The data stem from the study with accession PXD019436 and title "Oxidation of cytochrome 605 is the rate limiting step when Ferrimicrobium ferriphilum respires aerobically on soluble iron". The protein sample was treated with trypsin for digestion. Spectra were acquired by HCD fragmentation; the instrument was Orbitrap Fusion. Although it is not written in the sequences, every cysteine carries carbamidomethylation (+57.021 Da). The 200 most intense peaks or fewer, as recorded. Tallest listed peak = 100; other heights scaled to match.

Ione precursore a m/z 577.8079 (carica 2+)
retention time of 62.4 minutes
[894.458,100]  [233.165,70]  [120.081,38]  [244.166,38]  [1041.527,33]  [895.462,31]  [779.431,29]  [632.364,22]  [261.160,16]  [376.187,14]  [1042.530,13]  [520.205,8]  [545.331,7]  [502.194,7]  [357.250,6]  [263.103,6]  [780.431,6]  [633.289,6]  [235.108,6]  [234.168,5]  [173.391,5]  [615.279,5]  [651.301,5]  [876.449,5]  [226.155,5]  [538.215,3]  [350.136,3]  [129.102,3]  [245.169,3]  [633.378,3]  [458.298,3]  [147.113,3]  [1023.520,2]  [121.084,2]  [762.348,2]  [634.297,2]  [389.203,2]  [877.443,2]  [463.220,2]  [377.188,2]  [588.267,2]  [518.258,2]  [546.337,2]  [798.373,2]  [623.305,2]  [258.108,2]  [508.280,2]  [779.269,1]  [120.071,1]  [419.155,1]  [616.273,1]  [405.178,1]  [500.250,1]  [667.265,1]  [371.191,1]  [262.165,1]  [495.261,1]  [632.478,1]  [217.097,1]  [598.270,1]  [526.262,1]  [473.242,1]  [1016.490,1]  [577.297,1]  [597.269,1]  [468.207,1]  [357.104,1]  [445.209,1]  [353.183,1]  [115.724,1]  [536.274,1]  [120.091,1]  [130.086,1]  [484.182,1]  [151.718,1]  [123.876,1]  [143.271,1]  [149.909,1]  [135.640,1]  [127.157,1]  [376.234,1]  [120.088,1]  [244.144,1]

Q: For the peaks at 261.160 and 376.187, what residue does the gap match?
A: The match is aspartate (D): gap 115.027, residue mass 115.027.

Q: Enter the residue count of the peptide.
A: Number of residues: 10.

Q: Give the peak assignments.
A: 120.081 is imm F; 121.084 is imm F M+1; 129.102 is y1-H2O; 130.086 is y1-NH3; 147.113 is y1; 217.097 is FS-H2O internal; 226.155 is y2-H2O; 233.165 is a2; 234.168 is a2 M+1; 235.108 is FS internal; 244.166 is y2; 245.169 is y2 M+1; 261.160 is b2; 262.165 is b2 M+1; 263.103 is FD internal; 350.136 is DFS internal; 357.250 is y3; 376.187 is b3; 377.188 is b3 M+1; 389.203 is SSTL internal; 458.298 is y4; 545.331 is y5; 546.337 is y5 M+1; 632.364 is y6; 779.431 is y7; 780.431 is y7 M+1; 798.373 is b7; 876.449 is y8-H2O; 894.458 is y8; 895.462 is y8 M+1; 1023.520 is y9-H2O; 1041.527 is y9; 1042.530 is y9 M+1

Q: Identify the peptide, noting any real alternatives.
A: LFDFSSTLPK
P(correct): 0.99

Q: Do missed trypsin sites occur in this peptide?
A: No missed cleavages.